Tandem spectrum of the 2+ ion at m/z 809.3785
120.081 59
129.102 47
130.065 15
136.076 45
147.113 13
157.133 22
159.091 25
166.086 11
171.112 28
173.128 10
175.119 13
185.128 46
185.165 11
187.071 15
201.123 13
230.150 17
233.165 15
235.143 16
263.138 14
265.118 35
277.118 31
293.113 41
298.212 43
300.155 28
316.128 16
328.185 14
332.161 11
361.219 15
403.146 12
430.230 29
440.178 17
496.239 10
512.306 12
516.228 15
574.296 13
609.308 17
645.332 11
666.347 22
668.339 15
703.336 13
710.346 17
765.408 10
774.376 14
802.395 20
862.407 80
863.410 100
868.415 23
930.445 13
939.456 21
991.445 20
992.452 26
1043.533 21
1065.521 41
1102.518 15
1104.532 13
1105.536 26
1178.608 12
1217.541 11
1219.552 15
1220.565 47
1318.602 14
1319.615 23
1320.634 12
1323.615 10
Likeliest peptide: LGETDYASATKWEF
Match confidence: firm, 99%
Chemical formula: C74H104N16O25; Monoisotopic mass: 1616.7359 Da; Cleavages seen: 10 of 13; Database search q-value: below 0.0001; Observed mass: 1616.742 Da; Order not shown by the fragments: L1-G2, S8-A9, K11-W12
Assigned peaks:
immonium F: 120.08
immonium Y: 136.08
immonium W: 159.09
y1: 166.09
b2: 171.11
y2-H2O: 277.12
b3: 300.16
int(GETD): 403.15
b5: 516.23
y4: 609.31
y5: 710.35
y7: 868.42
y8: 939.46
b10-H2O: 991.45
y9: 1102.52
y10: 1217.54
y11: 1318.60
b12: 1323.62
Likely co-fragmented peptide: AILVDLEPGTMDSVR (2+, m/z 808.42): y1 175.12, b2 185.13, b3 298.21, y3 361.22, b5 512.31, y8 862.41, y10 1104.53, y11 1219.55

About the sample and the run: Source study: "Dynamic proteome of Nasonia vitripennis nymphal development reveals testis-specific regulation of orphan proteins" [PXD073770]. The sample comes from Nasonia vitripennis. Digestion enzyme: trypsin. The mass spectrometer used for acquisition was Q Exactive HF.